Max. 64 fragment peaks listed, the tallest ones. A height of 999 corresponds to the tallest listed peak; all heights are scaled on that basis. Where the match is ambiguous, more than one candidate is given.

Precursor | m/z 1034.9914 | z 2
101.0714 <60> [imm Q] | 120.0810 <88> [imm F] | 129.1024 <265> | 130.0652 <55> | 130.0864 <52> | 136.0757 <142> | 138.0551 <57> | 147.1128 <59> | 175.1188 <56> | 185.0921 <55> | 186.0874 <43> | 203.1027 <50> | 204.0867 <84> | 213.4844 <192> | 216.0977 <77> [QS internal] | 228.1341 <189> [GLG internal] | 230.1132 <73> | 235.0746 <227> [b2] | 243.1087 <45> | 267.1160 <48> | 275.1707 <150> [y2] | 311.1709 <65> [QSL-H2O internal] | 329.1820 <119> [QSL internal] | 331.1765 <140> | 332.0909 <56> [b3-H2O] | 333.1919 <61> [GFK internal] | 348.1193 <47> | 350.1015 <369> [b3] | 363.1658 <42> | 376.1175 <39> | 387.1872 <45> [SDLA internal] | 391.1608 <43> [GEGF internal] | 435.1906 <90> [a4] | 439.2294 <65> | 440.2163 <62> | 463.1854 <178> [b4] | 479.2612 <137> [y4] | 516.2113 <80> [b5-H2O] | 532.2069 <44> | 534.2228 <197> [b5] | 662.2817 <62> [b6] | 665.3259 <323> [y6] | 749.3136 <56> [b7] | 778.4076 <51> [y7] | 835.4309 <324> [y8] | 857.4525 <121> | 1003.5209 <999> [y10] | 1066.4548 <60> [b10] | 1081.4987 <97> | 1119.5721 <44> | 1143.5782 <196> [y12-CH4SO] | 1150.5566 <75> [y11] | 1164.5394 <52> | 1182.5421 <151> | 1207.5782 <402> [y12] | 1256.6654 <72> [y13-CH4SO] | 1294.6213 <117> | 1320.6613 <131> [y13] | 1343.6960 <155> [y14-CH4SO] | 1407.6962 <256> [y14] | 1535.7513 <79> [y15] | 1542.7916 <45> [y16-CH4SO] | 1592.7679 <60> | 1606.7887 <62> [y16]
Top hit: M[Oxidation]SDLAQSLGM[Oxidation]PAGLGEGFKQ, probability 99%
Mods: oxidation on M1 and oxidation on M10 | Formula: C87H141N23O31S2 | Calculated mass: 2067.9605 Da | Error: +3.7 ppm | Cleavages seen: 14 of 19 | Neutral mass: 2067.968 Da | Order not fixed by the main ion series: M1-S2, P11-A12, G15-E16, G17-F18, K19-Q20

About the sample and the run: The material is from Nicotiana benthamiana. Experimental condition: material: leaf; extract: streptavidin-enriched biotinylated proteins; treatment: biotin labelling; method: Q Exactive HF, top7; pooled peak list. Digested with trypsin. Fragment m/z values are singly charged equivalents where a charge could be assigned, and as recorded otherwise.